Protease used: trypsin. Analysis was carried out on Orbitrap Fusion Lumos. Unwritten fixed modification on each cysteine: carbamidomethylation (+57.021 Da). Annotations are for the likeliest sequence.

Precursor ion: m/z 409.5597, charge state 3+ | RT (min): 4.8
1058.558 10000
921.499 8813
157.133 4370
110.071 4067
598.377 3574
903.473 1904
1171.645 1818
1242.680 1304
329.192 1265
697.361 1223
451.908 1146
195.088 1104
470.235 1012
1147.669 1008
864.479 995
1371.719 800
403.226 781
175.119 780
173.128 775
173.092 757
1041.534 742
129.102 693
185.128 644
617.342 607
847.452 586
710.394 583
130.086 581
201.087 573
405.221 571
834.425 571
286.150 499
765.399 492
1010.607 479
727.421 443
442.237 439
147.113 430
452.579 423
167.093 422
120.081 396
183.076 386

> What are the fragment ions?
110.07 imm H
120.08 imm F
129.10 y1-H2O+
130.09 y1-NH3+
147.11 y1+
286.15 b2+
442.24 a4+
470.24 b4+
697.36 b6+
834.43 b7+

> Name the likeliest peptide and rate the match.
1. REPSINHFVK	99%

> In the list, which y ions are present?
y1.

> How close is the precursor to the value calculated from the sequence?
Theoretical m/z = 409.5595, thus error = +0.4 ppm.